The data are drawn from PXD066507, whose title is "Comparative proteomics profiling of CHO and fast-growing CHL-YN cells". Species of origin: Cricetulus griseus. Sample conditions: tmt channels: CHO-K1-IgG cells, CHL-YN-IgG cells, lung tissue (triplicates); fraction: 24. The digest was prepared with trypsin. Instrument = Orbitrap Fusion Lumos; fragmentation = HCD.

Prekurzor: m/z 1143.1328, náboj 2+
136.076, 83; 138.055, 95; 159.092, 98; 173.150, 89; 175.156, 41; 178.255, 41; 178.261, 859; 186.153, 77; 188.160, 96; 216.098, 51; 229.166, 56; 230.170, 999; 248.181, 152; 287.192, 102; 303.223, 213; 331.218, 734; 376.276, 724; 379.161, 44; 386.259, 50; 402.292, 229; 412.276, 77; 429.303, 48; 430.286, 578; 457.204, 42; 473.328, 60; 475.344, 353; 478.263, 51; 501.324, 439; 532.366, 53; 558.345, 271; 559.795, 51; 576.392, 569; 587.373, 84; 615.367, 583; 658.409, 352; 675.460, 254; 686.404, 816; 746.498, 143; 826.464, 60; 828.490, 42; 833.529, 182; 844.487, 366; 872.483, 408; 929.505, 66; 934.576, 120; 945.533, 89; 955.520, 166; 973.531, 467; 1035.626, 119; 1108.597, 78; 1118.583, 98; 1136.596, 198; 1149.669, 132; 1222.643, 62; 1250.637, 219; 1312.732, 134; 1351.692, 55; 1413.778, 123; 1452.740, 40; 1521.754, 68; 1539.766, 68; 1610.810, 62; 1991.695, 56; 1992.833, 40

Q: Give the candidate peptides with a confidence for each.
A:
  (+229.16)-TVAGGAWTYNTTSAVTVK(+229.16) [99%]

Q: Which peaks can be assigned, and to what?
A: 136.076 imm Y, 159.092 imm W, 216.098 internal-NT, 230.170 intact tag, 303.223 a1, 331.218 b1, 376.276 y1, 379.161 internal-TYN, 402.292 a2, 412.276 b2-H2O, 430.286 b2, 473.328 a3, 475.344 y2, 501.324 b3, 558.345 b4, 576.392 y3, 587.373 a5, 615.367 b5, 658.409 a6, 675.460 y4, 686.404 b6, 746.498 y5, 833.529 y6, 844.487 a7, 872.483 b7, 934.576 y7, 945.533 a8, 955.520 b8-H2O, 973.531 b8, 1035.626 y8, 1108.597 a9, 1118.583 b9-H2O, 1136.596 b9, 1149.669 y9, 1222.643 a10, 1250.637 b10, 1312.732 y10, 1351.692 b11, 1413.778 y11, 1452.740 b12, 1521.754 b13-H2O, 1539.766 b13, 1610.810 b14

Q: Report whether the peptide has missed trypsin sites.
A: None present.